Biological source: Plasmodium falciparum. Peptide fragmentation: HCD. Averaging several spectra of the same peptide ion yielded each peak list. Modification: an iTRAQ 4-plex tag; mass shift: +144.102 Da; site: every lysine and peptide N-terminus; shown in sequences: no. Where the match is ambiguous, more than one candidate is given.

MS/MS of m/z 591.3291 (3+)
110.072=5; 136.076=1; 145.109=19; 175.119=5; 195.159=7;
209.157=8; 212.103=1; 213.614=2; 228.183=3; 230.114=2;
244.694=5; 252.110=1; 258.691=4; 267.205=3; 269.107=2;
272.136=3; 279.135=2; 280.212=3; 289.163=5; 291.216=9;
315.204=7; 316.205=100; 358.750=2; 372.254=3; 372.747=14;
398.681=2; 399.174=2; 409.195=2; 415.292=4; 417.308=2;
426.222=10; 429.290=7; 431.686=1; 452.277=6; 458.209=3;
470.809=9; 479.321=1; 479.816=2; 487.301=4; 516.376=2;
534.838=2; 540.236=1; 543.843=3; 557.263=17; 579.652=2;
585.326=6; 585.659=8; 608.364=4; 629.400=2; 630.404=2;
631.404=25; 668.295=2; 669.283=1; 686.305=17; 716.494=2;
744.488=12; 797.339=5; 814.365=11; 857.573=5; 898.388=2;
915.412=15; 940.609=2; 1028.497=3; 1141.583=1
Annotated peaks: b3++ at 316.21, b3+ at 631.40, intact tag at 145.11, y4+ at 557.26, y5+ at 686.31, y7+ at 915.41, b4++ at 372.75, b4+ at 744.49, y6+ at 814.37, y3+ at 426.22, b6-H2O++ at 470.81, b1++ at 209.16, p-NH3+++ at 585.66, b5++ at 429.29, p-H2O+++ at 585.33, y1+ at 175.12, Imm-H at 110.07, y2+ at 289.16, b5+ at 857.57, y6-NH3+ at 797.34, b2++ at 258.69, b8++ at 608.36, y2-NH3+ at 272.14, b7++ at 543.84, y8+ at 1028.50, y7++ at 458.21, y6-NH3++ at 399.17, b6-H2O+ at 940.61, y7-NH3+ at 898.39, b7-H2O++ at 534.84, y5-H2O+ at 668.30, y6-H2O++ at 398.68, a4+ at 716.49, b1+ at 417.31, b6++ at 479.82, internal-TQ at 230.11, y4++ at 279.14, y3++ at 213.61, y3-NH3+ at 409.20, b2+ at 516.38, internal-MH at 269.11, y5-NH3+ at 669.28, y9+ at 1141.58, y4-NH3+ at 540.24, internal-HN at 252.11, internal-TQ-H2O at 212.10
First choice: KVDILTQEMHNR (confidence 0.99)
Modified residues: only the fixed ones; Explained intensity: 85%; Backbone bonds with an ion: 11 of 11; Residues whose order the peaks leave open: none